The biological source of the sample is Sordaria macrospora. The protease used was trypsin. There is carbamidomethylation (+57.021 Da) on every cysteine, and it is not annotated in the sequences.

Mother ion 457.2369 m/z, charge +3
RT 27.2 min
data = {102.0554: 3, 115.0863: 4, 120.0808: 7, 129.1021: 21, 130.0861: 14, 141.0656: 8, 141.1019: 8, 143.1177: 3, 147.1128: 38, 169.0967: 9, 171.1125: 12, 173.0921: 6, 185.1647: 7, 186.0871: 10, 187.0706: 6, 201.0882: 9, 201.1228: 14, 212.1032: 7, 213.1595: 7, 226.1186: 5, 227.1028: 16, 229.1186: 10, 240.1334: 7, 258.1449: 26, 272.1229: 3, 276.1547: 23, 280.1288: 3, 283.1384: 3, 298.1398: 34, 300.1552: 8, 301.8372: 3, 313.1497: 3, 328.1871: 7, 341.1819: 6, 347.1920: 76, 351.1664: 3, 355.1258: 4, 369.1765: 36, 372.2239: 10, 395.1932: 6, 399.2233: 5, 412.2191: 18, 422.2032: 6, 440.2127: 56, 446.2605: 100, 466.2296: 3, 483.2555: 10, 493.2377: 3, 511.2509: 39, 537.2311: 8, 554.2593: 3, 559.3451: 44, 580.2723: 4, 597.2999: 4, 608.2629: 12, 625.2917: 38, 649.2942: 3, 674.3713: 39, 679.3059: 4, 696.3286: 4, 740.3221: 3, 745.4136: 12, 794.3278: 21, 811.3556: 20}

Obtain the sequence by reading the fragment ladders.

Precursor at m/z 457.2369 and 3+, hence neutral mass 1368.689 Da.

For the y series, read from the C-terminus and start from water plus a proton (19.018):
y1 147.1128: +128.0950 = K
y2 276.1547: +129.0419 = E
y3 347.1920: +71.0373 = A
y4 446.2605: +99.0685 = V
y5 559.3451: +113.0846 = L/I
y6 674.3713: +115.0262 = D
y7 745.4136: +71.0423 = A
How far from the last y ion to MH+? 624.28 = a stretch of undetermined residues

b ions, from the N-terminus, starting at a proton (1.007):
b2 169.0967: +168.0894 = maybe A + P; order not shown
b3 298.1398: +129.0431 = E
b4 369.1765: +71.0367 = A
b5 440.2127: +71.0362 = A
b6 511.2509: +71.0382 = A
b7 625.2917: +114.0408 = N
b8 696.3286: +71.0369 = A
b9 811.3556: +115.0270 = D

Putting the steps together: [gap 168.0894]EAAANADLVAEK. This is not a full sequence. L = Leu or Ile.

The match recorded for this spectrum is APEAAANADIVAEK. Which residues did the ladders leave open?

AP weighs 168.090, for the gap of 168.0894.
The peptide's calculated mass is 1368.689 Da.

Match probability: 0.98
Labelled peaks: 147.1128 y1, 276.1547 y2, 347.1920 y3, 446.2605 y4, 559.3451 y5, 674.3713 y6, 745.4136 y7, 169.0967 b2, 298.1398 b3, 369.1765 b4, 440.2127 b5, 511.2509 b6, 625.2917 b7, 696.3286 b8, 811.3556 b9, 129.1021 y1-H2O, 130.0861 y1-NH3, 258.1449 y2-H2O, 280.1288 b3-H2O, 351.1664 b4-H2O, 422.2032 b5-H2O, 493.2377 b6-H2O, 608.2629 b7-NH3, 679.3059 b8-NH3, 794.3278 b9-NH3, 141.1019 a2, 341.1819 a4, 412.2191 a5, 483.2555 a6, 597.2999 a7, 143.1177 VA-CO internal, 171.1125 VA internal, 173.0921 EA-CO internal, 185.1647 IV-CO internal, 186.0871 AN internal, 187.0706 AD internal, 201.0882 EA internal, 201.1228 DI-CO internal, 213.1595 IV internal, 227.1028 PE internal, 229.1186 DI internal, 272.1229 EAA internal, 300.1552 ADI internal, 328.1871 DIV internal, 399.2233 ADIV internal, 554.2593 PEAAAN internal, 102.0554 imm. E